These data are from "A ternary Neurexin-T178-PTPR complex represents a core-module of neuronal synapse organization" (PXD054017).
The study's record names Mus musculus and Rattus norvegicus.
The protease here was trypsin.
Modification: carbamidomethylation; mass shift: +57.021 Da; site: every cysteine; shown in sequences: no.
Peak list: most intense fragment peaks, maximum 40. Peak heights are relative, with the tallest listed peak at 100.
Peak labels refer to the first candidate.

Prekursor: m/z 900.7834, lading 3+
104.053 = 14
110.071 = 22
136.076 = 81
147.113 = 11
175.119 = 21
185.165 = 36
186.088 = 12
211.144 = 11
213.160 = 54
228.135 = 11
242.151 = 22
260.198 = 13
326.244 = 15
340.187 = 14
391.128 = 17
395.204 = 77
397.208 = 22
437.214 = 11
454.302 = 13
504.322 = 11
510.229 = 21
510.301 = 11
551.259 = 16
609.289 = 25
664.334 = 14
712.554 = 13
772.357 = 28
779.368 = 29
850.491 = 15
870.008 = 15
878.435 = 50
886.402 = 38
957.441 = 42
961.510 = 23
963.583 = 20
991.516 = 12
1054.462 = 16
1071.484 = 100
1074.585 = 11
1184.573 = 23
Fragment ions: {"imm(M)": 104.053, "imm(Y)": 136.076, "y1": 175.119, "a2": 185.165, "internal-NA": 186.088, "internal-PL": 211.144, "b2": 213.160, "internal-IN": 228.135, "internal-LQ": 242.151, "b3": 326.244, "internal-PLE": 340.187, "internal-MGSD": 391.128, "y3": 395.204, "internal-PLEG": 397.208, "b4": 454.302, "y4": 510.229, "y5": 609.289, "y6": 772.357, "b8": 850.491, "y7": 886.402, "y8": 957.441, "b9": 963.583, "y9-NH3": 1054.462, "y9": 1071.484, "y10": 1184.573}
Interpretation: VILQPLEGIMGSDYINANYVDGYR (high)
Modifications: none; Chemical formula: C121H186N30O38S; Share of listed intensity explained: 74%; Bonds covered: 14 of 23; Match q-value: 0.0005; Observed mass: 2699.328 Da